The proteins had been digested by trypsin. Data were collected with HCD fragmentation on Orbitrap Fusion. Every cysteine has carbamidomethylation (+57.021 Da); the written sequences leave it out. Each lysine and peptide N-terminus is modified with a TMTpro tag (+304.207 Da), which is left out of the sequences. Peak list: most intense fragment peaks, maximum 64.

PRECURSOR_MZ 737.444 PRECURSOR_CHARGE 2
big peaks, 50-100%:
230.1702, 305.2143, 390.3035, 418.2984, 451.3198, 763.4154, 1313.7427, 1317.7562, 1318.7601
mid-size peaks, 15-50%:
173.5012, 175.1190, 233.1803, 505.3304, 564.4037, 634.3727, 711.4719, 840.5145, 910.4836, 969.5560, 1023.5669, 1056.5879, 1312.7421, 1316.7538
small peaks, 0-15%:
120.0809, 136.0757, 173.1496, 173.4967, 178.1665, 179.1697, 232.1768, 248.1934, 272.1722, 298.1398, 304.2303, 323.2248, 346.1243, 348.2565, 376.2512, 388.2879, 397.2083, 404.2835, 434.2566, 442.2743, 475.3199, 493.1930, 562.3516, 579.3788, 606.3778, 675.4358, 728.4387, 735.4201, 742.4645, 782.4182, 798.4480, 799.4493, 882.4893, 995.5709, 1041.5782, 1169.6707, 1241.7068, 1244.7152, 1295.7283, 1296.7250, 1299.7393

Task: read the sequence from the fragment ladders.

For the precursor at m/z 737.444 in charge state 2+, the neutral mass is 1472.873 Da.

y series | from C-terminus | start H2O + H+ (19.018):
y1 451.3198: +432.3020 = K(+304.21)
y2 564.4037: +113.0839 = L/I
y3 711.4719: +147.0682 = F
y4 840.5145: +129.0426 = E
y5 969.5560: +129.0415 = E
y6 1056.5879: +87.0319 = S
Beyond the last y ion, up to the whole peptide (MH+): 417.29 = L/I with the terminal +304.21

b ladder (N-terminus first), start = proton (1.007):
b1 418.2984: +417.2911 = L/I with the terminal +304.21
b2 505.3304: +87.0320 = S
b3 634.3727: +129.0423 = E
b4 763.4154: +129.0427 = E
b5 910.4836: +147.0682 = F
b6 1023.5669: +113.0833 = L/I
The gap from the last b ion to the whole peptide (MH+, less water) is 432.30, which corresponds to K(+304.21)

Match = ISEEFLK, mass (calc.) = 1472.874 Da. The masses do not tell L from I, so that choice is not read from the ladders.

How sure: secure
Peaks accounted for:
120.08,imm. F
305.21,intact tag
346.12,SEE internal
390.30,a1
418.30,b1
451.32,y1
493.19,SEEF internal
505.33,b2
564.40,y2
606.38,a3
634.37,b3
711.47,y3
728.44,prec-H2O++
735.42,a4
763.42,b4
840.51,y4
882.49,a5
910.48,b5
969.56,y5
995.57,a6
1023.57,b6
1056.59,y6